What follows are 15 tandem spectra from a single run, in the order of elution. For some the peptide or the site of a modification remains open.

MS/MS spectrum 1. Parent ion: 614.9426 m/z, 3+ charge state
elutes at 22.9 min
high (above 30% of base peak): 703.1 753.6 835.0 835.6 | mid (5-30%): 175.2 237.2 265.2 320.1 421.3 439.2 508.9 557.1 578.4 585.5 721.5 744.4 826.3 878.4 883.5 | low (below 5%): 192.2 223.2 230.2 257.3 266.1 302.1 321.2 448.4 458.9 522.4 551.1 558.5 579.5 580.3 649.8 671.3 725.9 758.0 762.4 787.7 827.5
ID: SSYTC[Carbamidomethyl]EVTH[Carbamidomethyl]EGSTVTK (0.65); alternatively anything else (0.35)
Assigned peaks: y4 = 448.4, y7 +EGS = 721.5, y9²⁺ +TH[Carbamidomethyl] = 508.9, y10²⁺ +V = 558.5, y12²⁺ +C[Carbamidomethyl]E = 703.1, y13²⁺ +T = 753.6, y14²⁺ +Y = 835.0, y14³⁺ = 557.1, y15²⁺ +S = 878.4, b2 +SS = 175.2, b4 +YT = 439.2, y2-H2O = 230.2, b3-H2O = 320.1, b4-H2O = 421.3, y14-H2O²⁺ or y14-NH3²⁺ = 826.3

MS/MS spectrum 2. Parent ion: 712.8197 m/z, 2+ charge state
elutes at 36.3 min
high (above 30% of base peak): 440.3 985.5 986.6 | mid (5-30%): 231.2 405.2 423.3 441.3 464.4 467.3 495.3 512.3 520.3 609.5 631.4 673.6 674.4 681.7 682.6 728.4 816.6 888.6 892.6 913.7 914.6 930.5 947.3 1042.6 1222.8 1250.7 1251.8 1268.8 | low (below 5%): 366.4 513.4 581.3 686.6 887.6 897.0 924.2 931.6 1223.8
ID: MVLENFGGDGHAR with a sodium ion in place of a proton (+21.982 Da); the site is not settled (0.90)
Assigned peaks: y4 = 440.3, y8 = 816.6, y9 +N = 930.5, b2 +MV = 231.2, b4 +LE[Cation:Na] = 495.3, b5 +N = 609.5, b9 = 985.5, b10 +G = 1042.6, b12 +HA = 1250.7, y3-NH3 = 366.4, y4-NH3 = 423.3, y9-NH3 = 913.7, a4 = 467.3, a6 = 728.4, y4 isotope = 441.3, y9-NH3 isotope = 914.6, y9 isotope = 931.6, b9 isotope = 986.6, b12 isotope = 1251.8

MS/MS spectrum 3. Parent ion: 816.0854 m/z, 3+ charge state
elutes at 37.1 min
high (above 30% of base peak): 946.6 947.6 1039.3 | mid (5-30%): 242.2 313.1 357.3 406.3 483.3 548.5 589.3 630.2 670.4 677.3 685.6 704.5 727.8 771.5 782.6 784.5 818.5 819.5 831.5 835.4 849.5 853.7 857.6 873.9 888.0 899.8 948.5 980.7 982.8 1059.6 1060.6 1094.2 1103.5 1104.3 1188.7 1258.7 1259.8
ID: [Carbamidomethyl]-AIKISYNPDEPSKPSNIESATK (0.35); alternatively anything else (0.65)
Assigned peaks: y4 = 406.3, y8 = 849.5, y9 +P = 946.6, y12 +PSK = 1258.7, y12²⁺ = 630.2, y16²⁺ = 857.6, y18²⁺ +SY = 982.8, y19²⁺ +I = 1039.3, y20²⁺ +K = 1103.5, b2 +[Carbamidomethyl]-AI = 242.2, b4 +KI = 483.3, b9 = 1059.6, b10 +E = 1188.7, b16²⁺ = 899.8, y8-H2O = 831.5, y13-H2O²⁺ = 685.6, y20-H2O²⁺ = 1094.2, a7 = 819.5, y9 isotope = 947.6, b9 isotope = 1060.6, y12 isotope = 1259.8

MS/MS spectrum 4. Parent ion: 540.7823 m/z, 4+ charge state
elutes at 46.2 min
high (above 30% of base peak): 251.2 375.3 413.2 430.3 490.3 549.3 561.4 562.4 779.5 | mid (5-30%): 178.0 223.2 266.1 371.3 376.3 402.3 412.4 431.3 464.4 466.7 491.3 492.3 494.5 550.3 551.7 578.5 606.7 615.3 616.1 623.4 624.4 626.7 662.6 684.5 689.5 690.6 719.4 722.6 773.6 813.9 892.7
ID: HLAGLGLTEAIDKNKADLSR with a calcium ion in place of two protons (+37.947 Da); the site is not settled (0.90)
Assigned peaks: y3 +LSR = 375.3, y4 +D = 490.3, y5 +A = 561.4, y6 +K = 689.5, y7²⁺ +N = 402.3, b2 +HL = 251.2, b6 = 549.3, b12²⁺ = 615.3, y12-H2O²⁺ = 690.6, a2 = 223.2, a5 = 464.4, y3 isotope = 376.3, y4 isotope = 491.3, b6 isotope = 550.3, y5 isotope = 562.4

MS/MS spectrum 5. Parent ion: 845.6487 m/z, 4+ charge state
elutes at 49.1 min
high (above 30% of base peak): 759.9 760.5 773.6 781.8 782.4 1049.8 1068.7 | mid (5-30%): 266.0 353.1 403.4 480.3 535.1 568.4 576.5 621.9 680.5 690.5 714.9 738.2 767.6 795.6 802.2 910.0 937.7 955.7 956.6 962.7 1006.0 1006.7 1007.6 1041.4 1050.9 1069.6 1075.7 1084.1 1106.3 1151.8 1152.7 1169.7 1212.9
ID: KSTYSLSSTLTLSSSEYQSHNAYAC[Carbamidomethyl]E[Methyl]VSHK (0.30); alternatively anything else (0.70)
Assigned peaks: y6 = 773.6, y8 +YA = 1007.6, y16²⁺ = 962.7, y17²⁺ +S = 1006.0, y18²⁺ +S = 1049.8, y19²⁺ +L = 1106.3, b4 = 480.3, b6 +SL = 680.5, b7 +S = 767.6, b9 +ST = 955.7, b10 +L = 1068.7, b10²⁺ = 535.1, b11 +T = 1169.7, b9-H2O = 937.7, b11-NH3 = 1152.7, b11-H2O or b21²⁺ = 1151.8, b9 isotope = 956.6, b10 isotope = 1069.6

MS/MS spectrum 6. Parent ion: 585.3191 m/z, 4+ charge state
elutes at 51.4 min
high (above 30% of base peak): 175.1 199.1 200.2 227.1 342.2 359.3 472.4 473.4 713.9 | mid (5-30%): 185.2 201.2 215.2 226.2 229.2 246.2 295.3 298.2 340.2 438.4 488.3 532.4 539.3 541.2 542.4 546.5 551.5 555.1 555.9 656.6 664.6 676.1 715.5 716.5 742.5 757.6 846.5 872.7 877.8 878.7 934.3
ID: unidentified

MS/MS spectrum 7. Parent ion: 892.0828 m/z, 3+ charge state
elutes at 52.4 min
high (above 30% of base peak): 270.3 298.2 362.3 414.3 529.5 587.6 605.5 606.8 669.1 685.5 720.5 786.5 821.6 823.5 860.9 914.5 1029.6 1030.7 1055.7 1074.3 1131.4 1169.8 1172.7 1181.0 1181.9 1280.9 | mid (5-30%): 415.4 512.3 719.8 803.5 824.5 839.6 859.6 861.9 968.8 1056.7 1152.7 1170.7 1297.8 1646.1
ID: WKVDGVTQN[Deamidated]SNFQNSFTDQDSKK (0.85); alternatively WKVDGVTQNSN[Deamidated]FQNSFTDQDSKK (0.05)
Too few site-determining ions to place the modification firmly.
Elemental formula: C115H172N32O42; Calculated monoisotopic mass: 2673.2307 Da; Species: Ovis aries; Order taken from the database: W1-K2, G5-V6, S10-F12, Q19-D20, S21-K23
Assigned peaks (best match): y3 +SKK = 362.3, y5 +QD = 605.5, y6 +D = 720.5, y7 +T = 821.6, y8 +F = 968.8, y9 +S = 1055.7, y10 +N = 1169.8, y11 +Q = 1297.8, y14 +SNF = 1646.1, y14²⁺ = 823.5, y20²⁺ = 1131.4, y21²⁺ +V = 1181.0, b3 +WKV = 414.3, b4 +D = 529.5, b6 +GV = 685.5, b7 +T = 786.5, b8 +Q = 914.5, b9 +N[Deamidated] = 1029.6, y7-H2O = 803.5, y10-NH3 = 1152.7, b2-NH3 = 298.2, b4-NH3 = 512.3, y9 isotope = 1056.7, y10 isotope = 1170.7

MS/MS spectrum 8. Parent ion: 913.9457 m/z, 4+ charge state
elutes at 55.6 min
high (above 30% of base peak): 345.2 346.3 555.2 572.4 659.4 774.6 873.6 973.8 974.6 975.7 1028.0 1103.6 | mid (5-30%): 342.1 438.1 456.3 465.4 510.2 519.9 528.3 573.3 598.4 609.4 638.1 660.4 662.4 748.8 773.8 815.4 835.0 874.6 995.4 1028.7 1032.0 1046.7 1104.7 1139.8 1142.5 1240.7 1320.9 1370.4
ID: DNENVVNEYSSHLEKHQLYIHETVNSN[Deamidated]IPTK (0.70); alternatively DNENVVNEYSSHLEKHQLYIHETVN[Deamidated]SNIPTK (0.15); alternatively anything else (0.15)
Too few site-determining ions to place the modification firmly.
Assigned peaks (best match): y3 +PTK = 345.2, y7 = 774.6, y8 +V = 873.6, y9 +T = 974.6, y10 +E = 1103.6, y11 +H = 1240.7, y23²⁺ = 1370.4, b5 = 572.4, b3-NH3 = 342.1, b4-NH3 = 456.3, y26³⁺ or b26³⁺ = 1028.0, y8 isotope = 874.6, y9 isotope = 975.7, y10 isotope = 1104.7

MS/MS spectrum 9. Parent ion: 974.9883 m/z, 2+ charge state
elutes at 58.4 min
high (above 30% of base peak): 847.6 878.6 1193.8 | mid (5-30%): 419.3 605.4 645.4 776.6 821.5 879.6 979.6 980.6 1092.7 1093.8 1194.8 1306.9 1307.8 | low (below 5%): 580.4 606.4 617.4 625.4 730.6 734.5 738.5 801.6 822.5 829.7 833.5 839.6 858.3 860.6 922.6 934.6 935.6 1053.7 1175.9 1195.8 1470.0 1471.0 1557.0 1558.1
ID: YAASSYLTLTGSEWK[Carbamidomethyl]SK (0.60); alternatively YAASSYLTLTGSEWKSK[Carbamidomethyl] (0.10); alternatively anything else (0.30)
Too few site-determining ions to place the modification firmly.
Assigned peaks (best match): y3 +K[Carbamidomethyl]SK = 419.3, y4 +W = 605.4, y5 +E = 734.5, y6 +S = 821.5, y7 +G = 878.6, y8 +T = 979.6, y9 +L = 1092.7, y10 +T = 1193.8, y11 +L = 1306.9, y12 +Y = 1470.0, y13 +S = 1557.0, y7-H2O = 860.6, y10-H2O = 1175.9, b6-H2O = 625.4, b7-H2O = 738.5, b8-H2O = 839.6, b10-H2O = 1053.7, y4 isotope = 606.4, y6 isotope = 822.5, y7 isotope = 879.6, y8 isotope = 980.6, y9 isotope = 1093.8, y10 isotope = 1194.8, y11 isotope = 1307.8, y13 isotope = 1558.1

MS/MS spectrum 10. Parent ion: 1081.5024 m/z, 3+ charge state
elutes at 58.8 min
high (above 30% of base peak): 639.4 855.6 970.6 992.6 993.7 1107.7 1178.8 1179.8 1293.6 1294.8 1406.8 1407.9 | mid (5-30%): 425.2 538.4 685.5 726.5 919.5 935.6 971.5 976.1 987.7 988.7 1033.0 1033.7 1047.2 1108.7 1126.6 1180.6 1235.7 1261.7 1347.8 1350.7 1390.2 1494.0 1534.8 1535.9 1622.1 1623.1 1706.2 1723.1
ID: [Carbamidomethyl]-ARQPESEDKYGTTTSQLDADGSYFLYSR (0.60); alternatively anything else (0.40)
Assigned peaks: y3 +YSR = 425.2, y4 +L = 538.4, y5 +F = 685.5, y7 +SY = 935.6, y8 +G = 992.6, y9 +D = 1107.7, y10 +A = 1178.8, y11 +D = 1293.6, y12 +L = 1406.8, y13 +Q = 1534.8, y15 +TS = 1723.1, b5 = 639.4, b6 +S = 726.5, b7 +E = 855.6, b8 +D = 970.6, b10 +KY = 1261.7, b18²⁺ or y27-H2O³⁺ = 1033.0, y14 or b14 = 1622.1, b8 isotope = 971.5, y8 isotope = 993.7, y9 isotope = 1108.7, y10 isotope = 1179.8, y12 isotope = 1407.9

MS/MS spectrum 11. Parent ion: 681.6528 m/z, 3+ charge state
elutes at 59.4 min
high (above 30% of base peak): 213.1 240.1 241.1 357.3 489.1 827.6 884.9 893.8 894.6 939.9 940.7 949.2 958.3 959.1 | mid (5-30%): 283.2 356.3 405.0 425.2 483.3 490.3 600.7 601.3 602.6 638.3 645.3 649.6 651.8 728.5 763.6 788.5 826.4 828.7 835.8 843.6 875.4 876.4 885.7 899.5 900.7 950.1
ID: KELEIDDSASESVLDQVK + a calcium ion in place of two protons (+37.947 Da) (site open) (0.90)
Assigned peaks: y4 = 489.1, y5 +L = 602.6, y7 +SV = 788.5, y11²⁺ = 600.7, y16²⁺ = 893.8, y17²⁺ +E = 958.3, b6 = 728.5, b15²⁺ = 835.8, b16²⁺ +Q = 899.5, b17²⁺ +V = 949.2, y14-H2O²⁺ = 763.6, b2-H2O = 240.1, b4-NH3 = 483.3, b17-H2O²⁺ = 939.9, b7-NH3 or b15-H2O²⁺ = 826.4

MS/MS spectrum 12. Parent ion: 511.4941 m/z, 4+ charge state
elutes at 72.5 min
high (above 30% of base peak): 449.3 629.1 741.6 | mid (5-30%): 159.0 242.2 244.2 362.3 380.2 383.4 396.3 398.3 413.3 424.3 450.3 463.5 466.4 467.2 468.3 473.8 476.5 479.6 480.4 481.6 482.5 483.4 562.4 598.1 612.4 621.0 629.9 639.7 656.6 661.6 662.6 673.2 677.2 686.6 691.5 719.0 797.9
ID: SAPSVTLFPPSTEELSTNK, carrying a calcium ion in place of two protons (+37.947 Da) at an undetermined site (0.40); alternatively anything else (0.60)
Assigned peaks: y3 +TNK = 362.3, y4 +S = 449.3, y5 +L = 562.4, y6 +E = 691.5, y11²⁺ = 621.0, b2 +SA = 159.0, b13²⁺ = 677.2, b14²⁺ +E = 741.6, b15²⁺ +L = 797.9, y2-NH3 = 244.2, b5-H2O = 424.3, y4 isotope = 450.3

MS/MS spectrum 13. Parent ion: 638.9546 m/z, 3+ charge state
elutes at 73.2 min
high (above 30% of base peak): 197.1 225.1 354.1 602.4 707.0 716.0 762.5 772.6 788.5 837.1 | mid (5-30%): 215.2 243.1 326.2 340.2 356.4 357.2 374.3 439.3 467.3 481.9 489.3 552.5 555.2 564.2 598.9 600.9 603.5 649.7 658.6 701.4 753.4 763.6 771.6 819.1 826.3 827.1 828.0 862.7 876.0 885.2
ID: ELEIDDSASESVLDQVK with a calcium ion in place of two protons (+37.947 Da); the site is not settled (0.90)
Assigned peaks: y3 +QVK = 374.3, y4 +D = 489.3, y5 +L = 602.4, y6 +V = 701.4, y7 +S = 788.5, y11²⁺ = 600.9, y12²⁺ +D = 658.6, y13²⁺ +D = 716.0, y14²⁺ +I = 772.6, y15²⁺ +E = 837.1, b2 +EL = 243.1, b10²⁺ = 564.2, b14²⁺ = 771.6, y3-NH3 = 357.2, y15-H2O²⁺ = 828.0, b2-H2O = 225.1, b3-H2O = 354.1, b4-H2O = 467.3, b10-H2O²⁺ = 555.2, b11-H2O²⁺ = 598.9, b14-H2O²⁺ = 762.5, b15-H2O²⁺ = 826.3, b16-H2O²⁺ = 876.0, a2 = 215.2, y5 isotope = 603.5

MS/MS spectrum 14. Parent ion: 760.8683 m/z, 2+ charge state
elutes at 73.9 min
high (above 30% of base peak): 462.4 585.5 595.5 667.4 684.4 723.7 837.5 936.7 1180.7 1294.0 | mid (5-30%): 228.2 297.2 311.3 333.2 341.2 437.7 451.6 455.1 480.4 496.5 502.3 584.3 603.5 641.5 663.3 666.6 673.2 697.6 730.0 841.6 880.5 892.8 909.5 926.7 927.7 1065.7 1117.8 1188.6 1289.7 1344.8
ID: [Carbamidomethyl]-GLIDEVNQDFTGR (0.70); alternatively anything else (0.30)
Assigned peaks: y3 +TGR = 333.2, y4 +F = 480.4, y5 +D = 595.5, y6 +Q = 723.7, y7 +N = 837.5, y8 +V = 936.7, y9 +E = 1065.7, y10 +D = 1180.7, y11 +I = 1294.0, b2 +[Carbamidomethyl]-GL = 228.2, b3 +I = 341.2, b5 +DE = 585.5, b6 +V = 684.4, b8 +NQ = 926.7, b10 +DF = 1188.6, b11 +T = 1289.7, y4-H2O = 462.4, b6-H2O = 666.6, b8-NH3 = 909.5

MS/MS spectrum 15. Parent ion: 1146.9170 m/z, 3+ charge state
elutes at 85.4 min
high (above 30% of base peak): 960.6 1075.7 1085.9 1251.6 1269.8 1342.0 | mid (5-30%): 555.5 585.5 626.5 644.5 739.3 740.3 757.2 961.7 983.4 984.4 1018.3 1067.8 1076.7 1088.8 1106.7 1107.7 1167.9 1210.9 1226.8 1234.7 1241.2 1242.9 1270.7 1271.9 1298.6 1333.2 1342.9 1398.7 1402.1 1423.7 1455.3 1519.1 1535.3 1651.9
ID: ATVVC[Carbamidomethyl]LISDFYPGSVNVVWK[Carbamidomethyl]ADGSTINQNVK (0.30); alternatively anything else (0.70)
Assigned peaks: y9 = 960.6, y10 +D = 1075.7, y20²⁺ = 1085.9, y23²⁺ +DFY = 1298.6, y24²⁺ +S = 1342.0, b6 = 644.5, b10 = 1106.7, b11 +Y = 1269.8, b13 +PG = 1423.7, y5-NH3 = 585.5, b6-H2O = 626.5, b11-H2O = 1251.6, y10 isotope = 1076.7, b11 isotope = 1270.7

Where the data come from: The sample originates from Ovis aries. Recorded for this sample: strain: Ile-de-France; material: granulosa cells from preovulatory follicles; fraction: gel band 3. Cleavage enzyme: trypsin. MS instrument: LTQ Orbitrap Velos. Fragments were measured at unit resolution, so match them within 0.5 m/z.